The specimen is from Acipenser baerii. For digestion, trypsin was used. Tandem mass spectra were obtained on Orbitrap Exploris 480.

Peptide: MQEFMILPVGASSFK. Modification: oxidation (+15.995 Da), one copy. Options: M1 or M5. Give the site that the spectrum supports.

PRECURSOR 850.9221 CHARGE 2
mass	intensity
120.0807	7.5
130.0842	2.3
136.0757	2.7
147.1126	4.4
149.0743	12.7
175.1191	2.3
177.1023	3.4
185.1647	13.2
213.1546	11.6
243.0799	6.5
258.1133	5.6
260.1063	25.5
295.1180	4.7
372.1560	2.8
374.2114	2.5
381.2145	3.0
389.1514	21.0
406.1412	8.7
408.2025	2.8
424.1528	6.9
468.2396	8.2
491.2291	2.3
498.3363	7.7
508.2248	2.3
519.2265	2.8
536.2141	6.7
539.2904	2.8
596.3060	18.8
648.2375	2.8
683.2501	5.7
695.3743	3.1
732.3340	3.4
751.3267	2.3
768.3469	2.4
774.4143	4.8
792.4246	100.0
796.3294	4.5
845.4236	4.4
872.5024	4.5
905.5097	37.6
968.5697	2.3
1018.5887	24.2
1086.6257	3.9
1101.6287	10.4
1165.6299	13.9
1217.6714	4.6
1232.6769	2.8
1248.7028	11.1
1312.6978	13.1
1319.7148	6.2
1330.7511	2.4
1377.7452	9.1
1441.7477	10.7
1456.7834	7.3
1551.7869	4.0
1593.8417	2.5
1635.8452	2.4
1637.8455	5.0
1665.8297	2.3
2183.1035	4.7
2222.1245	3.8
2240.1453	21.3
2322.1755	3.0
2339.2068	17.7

The site is M5, that is, MQEFM[Oxidation]ILPVGASSFK. When tested against b(2) at 260.1063, b(3) at 389.1514 and y(11) at 1165.6299, the placement at M5 holds and the placement at M1 does not.

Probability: 99%
Fragment annotation:
* 120.08 = imm F
* 130.08 = y(1)-NH3
* 147.11 = y(1)
* 243.08 = b(2)-NH3
* 260.11 = b(2)
* 374.21 = int(M[Oxidation]IL)
* 381.21 = y(3)
* 389.15 = b(3)
* 406.14 = int(EFM[Oxidation]-H2O)
* 424.15 = int(EFM[Oxidation])
* 468.24 = y(4)
* 508.22 = a(4)
* 536.21 = b(4)
* 539.29 = y(5)
* 596.31 = y(6)
* 683.25 = b(5)
* 695.37 = y(7)
* 732.33 = b(6)-CH4SO
* 768.35 = a(6)
* 774.41 = y(8)-H2O
* 792.42 = y(8)
* 796.33 = b(6)
* 845.42 = b(7)-CH4SO
* 905.51 = y(9)
* 1018.59 = y(10)
* 1101.63 = y(11)-CH4SO
* 1165.63 = y(11)
* 1248.70 = y(12)-CH4SO
* 1312.70 = y(12)
* 1377.75 = y(13)-CH4SO
* 1441.75 = y(13)
* 1551.79 = y(14)-H2O